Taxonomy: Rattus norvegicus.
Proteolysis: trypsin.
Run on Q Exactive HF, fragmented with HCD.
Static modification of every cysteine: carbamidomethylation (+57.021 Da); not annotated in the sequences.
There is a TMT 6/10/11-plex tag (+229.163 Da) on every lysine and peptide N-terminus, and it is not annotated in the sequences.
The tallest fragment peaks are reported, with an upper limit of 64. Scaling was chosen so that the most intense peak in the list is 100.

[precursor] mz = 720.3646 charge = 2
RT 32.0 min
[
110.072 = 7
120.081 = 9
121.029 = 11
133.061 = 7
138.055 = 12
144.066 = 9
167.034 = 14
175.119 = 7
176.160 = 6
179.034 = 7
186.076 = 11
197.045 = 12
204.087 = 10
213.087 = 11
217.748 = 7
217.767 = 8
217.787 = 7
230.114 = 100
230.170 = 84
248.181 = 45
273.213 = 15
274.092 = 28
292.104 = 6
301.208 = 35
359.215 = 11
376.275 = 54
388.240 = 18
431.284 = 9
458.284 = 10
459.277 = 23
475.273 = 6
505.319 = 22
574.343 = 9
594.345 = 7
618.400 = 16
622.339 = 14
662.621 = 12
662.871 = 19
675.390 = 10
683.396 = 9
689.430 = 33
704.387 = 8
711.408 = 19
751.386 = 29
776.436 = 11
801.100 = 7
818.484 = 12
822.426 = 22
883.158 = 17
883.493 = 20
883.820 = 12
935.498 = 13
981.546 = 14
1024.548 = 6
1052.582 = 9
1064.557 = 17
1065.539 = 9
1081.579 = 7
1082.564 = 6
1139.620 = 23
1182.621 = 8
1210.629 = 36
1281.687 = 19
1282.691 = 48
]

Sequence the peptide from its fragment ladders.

Neutral precursor mass: 1438.715 Da, from m/z 720.3646 at charge 2+.

Starting from a proton (1.007), the b series reads from the N-terminus:
b1 301.208: +300.201 = A with the terminal +229.16
b2 388.240: +87.032 = S
b3 475.273: +87.033 = S
b4 574.343: +99.070 = V
b5 675.390: +101.047 = T
b6 776.436: +101.046 = T
b8 1024.548: +248.112 = a gap that fits F + T (order open)
b9 1081.579: +57.031 = G
b10 1210.629: +129.050 = E
Gap between the last b ion and the whole peptide (MH+, less water): 211.08 = a gap that fits N + P (order open)

Putting the steps together: ASSVTT(248.112 Da)GE(211.08 Da). This is not a full sequence.

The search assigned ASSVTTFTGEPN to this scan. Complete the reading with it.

Gap 248.112 -> FT (248.116)
Gap 211.08 -> PN (211.096)
Its calculated mass is 1438.714 Da, and the precursor gives 1438.715.

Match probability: 99%
Fragment matches: 120.081 -> Imm-F, 133.061 -> y1, 213.087 -> y2-NH3, 230.114 -> y2, 230.170 -> cleaved tag, 273.213 -> a1, 301.208 -> b1, 388.240 -> b2, 475.273 -> b3, 574.343 -> b4, 675.390 -> b5, 776.436 -> b6, 1024.548 -> b8, 1081.579 -> b9, 1182.621 -> a10, 1210.629 -> b10